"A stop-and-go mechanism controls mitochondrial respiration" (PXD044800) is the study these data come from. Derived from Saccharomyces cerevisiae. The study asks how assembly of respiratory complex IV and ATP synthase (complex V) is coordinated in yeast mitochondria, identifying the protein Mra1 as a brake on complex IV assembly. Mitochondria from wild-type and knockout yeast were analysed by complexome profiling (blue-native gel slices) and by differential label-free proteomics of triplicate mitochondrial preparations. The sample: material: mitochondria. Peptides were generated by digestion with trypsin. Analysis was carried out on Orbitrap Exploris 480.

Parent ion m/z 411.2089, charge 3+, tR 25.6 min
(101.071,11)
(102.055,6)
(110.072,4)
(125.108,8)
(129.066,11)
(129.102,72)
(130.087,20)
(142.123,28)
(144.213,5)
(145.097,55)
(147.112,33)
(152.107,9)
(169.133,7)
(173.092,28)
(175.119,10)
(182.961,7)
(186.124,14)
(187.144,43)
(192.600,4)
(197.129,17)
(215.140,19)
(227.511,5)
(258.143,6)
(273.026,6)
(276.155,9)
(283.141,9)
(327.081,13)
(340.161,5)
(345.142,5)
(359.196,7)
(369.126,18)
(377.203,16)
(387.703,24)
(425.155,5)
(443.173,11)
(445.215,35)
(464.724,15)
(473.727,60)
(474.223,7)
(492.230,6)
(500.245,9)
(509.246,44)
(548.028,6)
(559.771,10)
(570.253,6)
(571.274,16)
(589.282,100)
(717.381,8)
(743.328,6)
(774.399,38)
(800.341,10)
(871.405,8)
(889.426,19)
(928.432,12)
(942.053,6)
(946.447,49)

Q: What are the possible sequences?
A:
1) LTAGN[+0.9840]GKPDTEK (very high)

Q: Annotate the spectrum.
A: 589.282 y5 | 129.102 y1-H2O | 473.727 y9++ | 145.097 internal TA-CO | 946.447 y9 | 509.246 y10++ | 187.144 a2 | 774.399 y7 | 445.215 y8++ | 147.112 y1 | 173.092 internal TA | 387.703 y7++ | 130.087 y1-NH3 | 889.426 y8 | 215.140 b2 | 197.129 b2-H2O | 377.203 y3 | 571.274 y5-H2O | 464.724 y9-H2O++ | 186.124 internal GK | 928.432 y9-H2O | 129.066 internal AG | 443.173 internal PDTE | 101.071 internal AG-CO | 559.771 y11++ | 500.245 y10-H2O++ | 276.155 y2 | 717.381 y6 | 359.196 y6++ | 474.223 y4-H2O | 492.230 y4 | 258.143 y2-H2O | 102.055 immonium E | 345.142 internal TAGN[+0.9840]

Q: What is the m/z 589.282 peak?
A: The ion y5 gives the peak at m/z 589.282; it corresponds to the last 5 residues (PDTEK), charge 1+.

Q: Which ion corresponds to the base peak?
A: m/z 589.282 corresponds to y5, i.e. the last 5 residues (PDTEK), charge 1+.

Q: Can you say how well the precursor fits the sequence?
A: We calculate m/z 411.2103, so the error is -3.5 ppm.

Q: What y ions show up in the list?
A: y1, y2, y3, y4, y5, y6, y7, y8, y9, y10 and y11.